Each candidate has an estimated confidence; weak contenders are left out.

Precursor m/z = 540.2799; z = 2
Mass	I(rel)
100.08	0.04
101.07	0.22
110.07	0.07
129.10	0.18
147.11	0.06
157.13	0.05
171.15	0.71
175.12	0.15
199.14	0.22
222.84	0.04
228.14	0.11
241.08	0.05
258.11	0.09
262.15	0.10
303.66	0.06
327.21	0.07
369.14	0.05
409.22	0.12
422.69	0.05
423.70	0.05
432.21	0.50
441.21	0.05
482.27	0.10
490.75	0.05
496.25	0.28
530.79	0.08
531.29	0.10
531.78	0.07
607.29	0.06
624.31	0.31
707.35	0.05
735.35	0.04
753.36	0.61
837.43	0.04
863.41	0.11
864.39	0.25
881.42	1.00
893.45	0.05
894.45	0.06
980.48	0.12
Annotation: y1 at 175.12; y2 at 262.15; y3 at 409.22; y4 at 496.25; y5 at 624.31; y6 at 753.36; y7 at 881.42; y7(2+) at 441.21; y8 at 980.48; y8(2+) at 490.75; b2 at 199.14; b3 at 327.21; y5-NH3 at 607.29; y5-H2O(2+) at 303.66; y6-H2O at 735.35; y7-H2O at 863.41; y7-NH3 at 864.39; y7-H2O(2+) at 432.21; a2 at 171.15; VQ internal at 228.14; QE internal at 258.11; immonium Q at 101.07
Proposed peptides:
1) VVQEQSFSR (prob. 0.99)
PTMs: none
Calculated mass: 1078.5407 Da
Error: +4.2 ppm
Backbone bonds with an ion: 8 of 8
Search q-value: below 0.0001
Measured neutral mass: 1078.545 Da

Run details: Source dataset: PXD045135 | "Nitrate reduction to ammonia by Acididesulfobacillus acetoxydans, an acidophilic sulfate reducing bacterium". The material is from Acididesulfobacillus acetoxydans. Conditions of this sample: strain: DSM 29876; material: cells; medium: anoxic basal medium with glycerol and yeast extract; time: mid-exponential phase; treatment: nitrate as electron acceptor (20 mM nitrate). The digest was prepared with trypsin. The measurements used Orbitrap Exploris 480 as the mass spectrometer and HCD for fragmentation.